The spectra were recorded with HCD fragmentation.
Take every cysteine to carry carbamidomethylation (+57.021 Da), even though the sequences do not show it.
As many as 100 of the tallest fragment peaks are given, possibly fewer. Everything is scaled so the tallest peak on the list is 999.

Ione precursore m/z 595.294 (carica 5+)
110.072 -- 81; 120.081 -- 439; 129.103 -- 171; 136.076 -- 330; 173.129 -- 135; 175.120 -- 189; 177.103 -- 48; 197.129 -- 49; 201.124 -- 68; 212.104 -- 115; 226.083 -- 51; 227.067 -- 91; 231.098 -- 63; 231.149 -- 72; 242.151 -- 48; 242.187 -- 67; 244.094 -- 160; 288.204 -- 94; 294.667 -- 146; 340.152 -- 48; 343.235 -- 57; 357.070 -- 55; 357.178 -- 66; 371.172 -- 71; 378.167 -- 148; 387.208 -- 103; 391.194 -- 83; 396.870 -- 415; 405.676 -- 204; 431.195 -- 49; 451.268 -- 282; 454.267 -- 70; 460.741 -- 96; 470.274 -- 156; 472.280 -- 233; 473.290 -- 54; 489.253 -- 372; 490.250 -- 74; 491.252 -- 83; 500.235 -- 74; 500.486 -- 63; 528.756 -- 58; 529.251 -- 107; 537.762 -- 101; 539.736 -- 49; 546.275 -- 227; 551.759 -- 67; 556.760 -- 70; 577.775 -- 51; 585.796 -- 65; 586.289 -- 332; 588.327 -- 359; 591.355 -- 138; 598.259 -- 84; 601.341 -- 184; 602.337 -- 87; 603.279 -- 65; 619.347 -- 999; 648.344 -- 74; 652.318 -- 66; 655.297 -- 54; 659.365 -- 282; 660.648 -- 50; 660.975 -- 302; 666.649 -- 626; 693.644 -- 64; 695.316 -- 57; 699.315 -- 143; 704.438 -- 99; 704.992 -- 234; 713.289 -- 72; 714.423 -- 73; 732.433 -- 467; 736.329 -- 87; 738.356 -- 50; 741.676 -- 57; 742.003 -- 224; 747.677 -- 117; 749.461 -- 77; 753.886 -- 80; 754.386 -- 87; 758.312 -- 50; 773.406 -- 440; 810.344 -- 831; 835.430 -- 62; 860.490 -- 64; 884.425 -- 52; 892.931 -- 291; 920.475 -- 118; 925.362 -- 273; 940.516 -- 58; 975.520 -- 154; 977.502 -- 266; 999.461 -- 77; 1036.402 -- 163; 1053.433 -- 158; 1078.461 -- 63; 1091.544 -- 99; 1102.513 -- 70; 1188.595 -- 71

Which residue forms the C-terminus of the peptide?
Arginine (R).

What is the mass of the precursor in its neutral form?
2971.434 Da, which is the difference m/z − 1.00728 multiplied by 5.

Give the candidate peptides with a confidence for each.
KLTEFLQDPDRYYDPNGFNAHYLR (prob. 0.99)

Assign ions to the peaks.
imm H = 110.07; imm F = 120.08; imm Y = 136.08; y1 = 175.12; int. PN = 212.10; int. TE = 231.10; int. LQ = 242.15; b2 = 242.19; int. QD = 244.09; y2 = 288.20; y4++ = 294.67; b3 = 343.24; int. LQD = 357.18; int. TEF = 378.17; y6++ = 387.21; y10+++ = 396.87; y3 = 451.27; b4-H2O = 454.27; y7++ = 460.74; b4 = 472.28; y8++ = 489.25; int. LTEF = 491.25; y9-NH3++ = 537.76; y9++ = 546.28; y10-NH3++ = 586.29; y4 = 588.33; a5 = 591.36; b5-H2O = 601.34; b5 = 619.35; y11++ = 652.32; y5 = 659.37; y16+++ = 666.65; int. PDRYY = 695.32; a6 = 704.44; y17+++ = 704.99; b6-H2O = 714.42; b6 = 732.43; y18+++ = 747.68; b12++ = 753.89; b12++ 13C = 754.39; y6 = 773.41; int. PDRYYD = 810.34; b7 = 860.49; b14-NH3++ = 884.43; b14++ = 892.93; y7 = 920.48; b8 = 975.52; y8 = 977.50; y16++ = 999.46; y9 = 1091.54; y10 = 1188.60

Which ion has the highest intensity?
m/z: 619.347 | Ion: b5 | Description: the first 5 residues (KLTEF), charge 1+

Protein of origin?
Galactosylceramide sulfotransferase (GAL3ST1, Q99999), residues 192 to 215.